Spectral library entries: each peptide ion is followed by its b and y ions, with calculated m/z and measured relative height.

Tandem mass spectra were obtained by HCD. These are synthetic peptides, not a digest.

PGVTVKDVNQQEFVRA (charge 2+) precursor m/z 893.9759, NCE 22
155.081 8 b2
246.156 31 y2
254.150 27 b3
345.224 9 y3
355.198 36 b4
454.266 81 b5
492.293 40 y4
582.361 94 b6
621.336 18 y5
667.347 14 y11++
697.388 40 b7
716.881 14 y12++
749.394 19 y6
767.405 83 y13++
796.456 49 b8
816.939 31 y14++
845.450 30 y15++
849.452 95 b15++
877.453 20 y7
910.499 21 b9
991.496 53 y8
1038.558 12 b10
1090.564 47 y9
1166.616 6 b11
1205.591 100 y10
1333.686 77 y11
1432.754 16 y12
1533.802 6 y13
1541.796 16 b14

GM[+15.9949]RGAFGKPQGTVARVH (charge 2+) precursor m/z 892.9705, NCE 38
156.077 58 y1
205.064 2 b2
255.145 22 y2
361.165 4 b3
411.246 6 y3
482.283 6 y4
482.770 4 y9++
546.817 2 y10++
581.352 8 y5
682.399 6 y6
712.891 16 y14++
739.421 14 y7
765.902 6 b15++
790.942 14 y15++
867.480 4 y8
964.532 100 y9
1092.627 12 y10
1149.649 18 y11
1296.717 10 y12
1367.754 4 y13
1424.776 22 y14

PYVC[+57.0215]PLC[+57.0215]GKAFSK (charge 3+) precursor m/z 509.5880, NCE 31
147.113 38 y1
234.145 11 y2
261.123 68 b2
360.192 19 b3
381.213 11 y3
399.202 15 y7++
452.250 15 y4
455.744 2 y8++
504.271 79 y9++
520.222 81 b4
580.345 4 y5
584.286 100 y10++
617.275 19 b5
633.820 45 y11++
637.367 43 y6
647.310 4 b11++
715.352 49 y12++
730.359 13 b6
797.397 60 y7
910.482 11 y8
1007.534 81 y9
1167.565 9 y10

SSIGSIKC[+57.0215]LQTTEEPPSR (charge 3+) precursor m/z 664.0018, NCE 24
175.071 9 b2
228.632 18 y4++
288.155 5 b3
345.177 9 b4
359.204 9 y3
408.198 9 y7++
456.257 100 y4
458.722 9 y8++
537.784 14 b10++
585.299 41 y5
588.308 14 b11++
703.353 9 b13++
714.342 55 y6
723.356 14 y12++
767.875 9 b14++
779.898 9 y13++
815.389 36 y7
816.401 9 b15++
823.414 18 y14++
833.419 9 b8
851.925 68 y15++
908.467 14 y16++
916.437 41 y8
946.503 9 b9
1044.496 5 y9
1074.561 14 b10

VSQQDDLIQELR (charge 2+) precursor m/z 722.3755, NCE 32
175.119 25 y1
187.108 12 b2
288.203 40 y2
315.166 5 b3
417.246 35 y3
443.225 5 b4
545.304 100 y4
558.252 3 b5
565.296 2 y9++
629.325 2 y10++
658.388 73 y5
672.841 1 y11++
771.472 45 y6
786.363 3 b7
886.499 48 y7
899.447 1 b8
1001.526 85 y8
1129.585 71 y9
1257.643 7 y10
1344.675 8 y11

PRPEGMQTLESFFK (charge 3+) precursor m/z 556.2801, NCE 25
147.113 18 y1
254.161 13 b2
294.181 13 y2
334.663 20 b6++
385.708 10 y6++
398.692 85 b7++
436.232 13 y7++
449.216 46 b8++
480.257 4 b4
500.261 4 y8++
505.758 14 b9++
528.282 37 y4
537.278 37 b5
570.279 15 b10++
613.795 3 b11++
657.324 100 y5
668.318 74 b6
707.340 11 y12++
770.408 66 y6
796.377 35 b7
871.456 94 y7
897.425 18 b8
999.515 19 y8

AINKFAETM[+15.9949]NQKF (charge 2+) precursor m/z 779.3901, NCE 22
294.181 37 y2
299.171 24 b3
427.266 44 b4
574.335 37 b5
632.803 22 b11++
645.372 33 b6
687.330 100 y11++
696.851 65 b12++
774.414 56 b7
784.366 39 y6
913.408 45 y7
984.445 56 y8
1131.514 80 y9
1136.541 29 b10
1264.599 30 b11

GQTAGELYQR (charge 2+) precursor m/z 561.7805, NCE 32
175.119 12 y1
186.087 54 b2
287.135 17 b3
303.178 10 y2
358.172 2 b4
418.717 1 y7++
466.241 25 y3
469.241 1 y8++
579.325 34 y4
708.367 16 y5
765.389 100 y6
836.426 61 y7
937.474 83 y8

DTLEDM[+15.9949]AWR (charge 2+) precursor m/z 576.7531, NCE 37
175.119 96 y1
217.082 100 b2
330.166 7 b3
361.198 47 y2
432.235 49 y3
459.209 4 b4
579.271 44 y4
694.298 84 y5
823.340 89 y6
936.424 24 y7

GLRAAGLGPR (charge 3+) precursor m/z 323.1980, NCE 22
136.589 4 y2++
165.100 8 y3++
171.113 4 b2
175.119 8 y1
199.629 1 b4++
221.642 6 y4++
235.148 2 b5++
263.658 2 b6++
272.172 18 y2
327.214 3 b3
329.193 100 y3
398.251 4 b4
399.241 17 y8++
442.277 11 y4
469.288 11 b5
499.299 18 y5
526.310 72 b6
639.394 5 b7
696.415 1 b8

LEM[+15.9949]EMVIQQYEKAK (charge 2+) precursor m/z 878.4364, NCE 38
147.113 29 y1
218.150 48 y2
243.134 71 b2
346.245 60 y3
390.169 55 b3
475.287 35 y4
519.212 41 b4
638.351 55 y5
650.252 20 b5
766.409 26 y6
894.468 57 y7
1007.552 100 y8
1106.620 72 y9
1237.661 40 y10
1366.703 20 y11

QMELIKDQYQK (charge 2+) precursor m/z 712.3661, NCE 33
147.113 39 y1
260.106 32 b2
275.171 26 y2
389.149 44 b3
438.235 17 y3
502.233 16 b4
566.293 40 y4
582.817 17 y9++
615.317 5 b5
639.313 4 b10++
648.337 21 y10++
681.320 56 y5
809.415 100 y6
858.439 12 b7
922.499 65 y7
1035.583 35 y8
1149.561 5 b9
1164.626 43 y9
1295.666 6 y10